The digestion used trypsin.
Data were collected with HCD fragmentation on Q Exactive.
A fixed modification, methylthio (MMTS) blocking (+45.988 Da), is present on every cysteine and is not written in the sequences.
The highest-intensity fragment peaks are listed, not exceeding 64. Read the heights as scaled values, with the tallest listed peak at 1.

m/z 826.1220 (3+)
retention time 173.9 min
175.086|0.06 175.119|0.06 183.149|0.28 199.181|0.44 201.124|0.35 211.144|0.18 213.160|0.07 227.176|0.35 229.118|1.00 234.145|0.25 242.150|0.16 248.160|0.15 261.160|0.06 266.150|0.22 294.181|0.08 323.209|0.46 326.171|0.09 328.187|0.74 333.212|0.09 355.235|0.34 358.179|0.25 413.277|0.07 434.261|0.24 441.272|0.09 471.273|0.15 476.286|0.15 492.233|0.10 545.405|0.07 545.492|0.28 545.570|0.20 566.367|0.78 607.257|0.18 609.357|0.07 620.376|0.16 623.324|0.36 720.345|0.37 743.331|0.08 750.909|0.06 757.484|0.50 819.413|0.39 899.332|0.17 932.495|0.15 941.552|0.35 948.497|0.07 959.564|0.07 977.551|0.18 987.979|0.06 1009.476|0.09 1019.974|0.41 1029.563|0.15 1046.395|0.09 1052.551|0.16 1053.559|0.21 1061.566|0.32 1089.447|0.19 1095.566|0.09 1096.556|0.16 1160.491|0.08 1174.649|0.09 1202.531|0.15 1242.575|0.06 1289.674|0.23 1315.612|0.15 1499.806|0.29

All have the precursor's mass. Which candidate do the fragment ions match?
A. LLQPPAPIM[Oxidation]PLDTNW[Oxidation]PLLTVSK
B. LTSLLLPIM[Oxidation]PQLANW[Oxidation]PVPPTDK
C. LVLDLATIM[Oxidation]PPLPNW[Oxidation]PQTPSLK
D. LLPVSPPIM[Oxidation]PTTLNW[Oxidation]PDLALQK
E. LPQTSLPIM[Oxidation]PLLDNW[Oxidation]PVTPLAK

A

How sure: probable
What each peak is: 234.145 -> y2, 333.212 -> y3, 434.261 -> y4, 757.484 -> y7, 959.564 -> y8, 1174.649 -> y10, 1289.674 -> y11, 1499.806 -> y13, 1061.566 -> y19^2+, 227.176 -> b2, 355.235 -> b3, 620.376 -> b6, 977.551 -> b9, 941.552 -> y8-H2O, 471.273 -> y8-H2O^2+, 1029.563 -> y19-CH4SO^2+, 1052.551 -> y19-H2O^2+, 199.181 -> a2, 266.150 -> int. PPA, 326.171 -> int. PLD, 358.179 -> int. PIM[Oxidation], 476.286 -> int. PPAPI, 623.324 -> int. PPAPIM[Oxidation], 743.331 -> int. PLDTNW[Oxidation]